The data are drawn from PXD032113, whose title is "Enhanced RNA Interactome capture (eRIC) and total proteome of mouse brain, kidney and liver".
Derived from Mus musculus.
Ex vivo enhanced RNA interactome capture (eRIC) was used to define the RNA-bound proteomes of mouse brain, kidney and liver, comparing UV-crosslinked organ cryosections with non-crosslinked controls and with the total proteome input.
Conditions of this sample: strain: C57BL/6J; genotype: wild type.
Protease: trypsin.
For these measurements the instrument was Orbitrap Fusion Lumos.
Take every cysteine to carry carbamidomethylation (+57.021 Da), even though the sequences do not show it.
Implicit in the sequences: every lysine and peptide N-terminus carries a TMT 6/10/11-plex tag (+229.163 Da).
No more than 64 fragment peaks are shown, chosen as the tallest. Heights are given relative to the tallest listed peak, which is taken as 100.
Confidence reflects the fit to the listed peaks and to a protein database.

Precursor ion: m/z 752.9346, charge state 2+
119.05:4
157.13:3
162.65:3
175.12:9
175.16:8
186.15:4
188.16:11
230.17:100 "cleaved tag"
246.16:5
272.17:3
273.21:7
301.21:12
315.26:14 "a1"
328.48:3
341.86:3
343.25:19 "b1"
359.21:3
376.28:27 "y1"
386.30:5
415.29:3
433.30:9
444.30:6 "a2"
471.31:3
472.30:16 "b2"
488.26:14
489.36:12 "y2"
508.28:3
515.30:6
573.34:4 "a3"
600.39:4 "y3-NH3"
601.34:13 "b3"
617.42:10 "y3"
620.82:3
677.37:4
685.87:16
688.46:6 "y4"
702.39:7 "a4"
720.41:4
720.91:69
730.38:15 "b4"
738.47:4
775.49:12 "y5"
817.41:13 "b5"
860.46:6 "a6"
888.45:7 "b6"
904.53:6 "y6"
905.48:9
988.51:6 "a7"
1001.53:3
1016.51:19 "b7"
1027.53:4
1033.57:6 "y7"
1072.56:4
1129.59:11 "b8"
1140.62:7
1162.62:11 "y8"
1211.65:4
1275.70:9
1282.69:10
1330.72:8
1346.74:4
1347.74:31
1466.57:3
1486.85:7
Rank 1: LEEESAQLK - high
Chemical formula: C60[13C]8H115N13[15N]2O22 | Error: -0.2 ppm | Share of listed intensity explained: 52% | Cleavages seen: 8 of 8 | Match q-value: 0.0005 | Taxon: Mus musculus | Order not fixed by the main ion series: none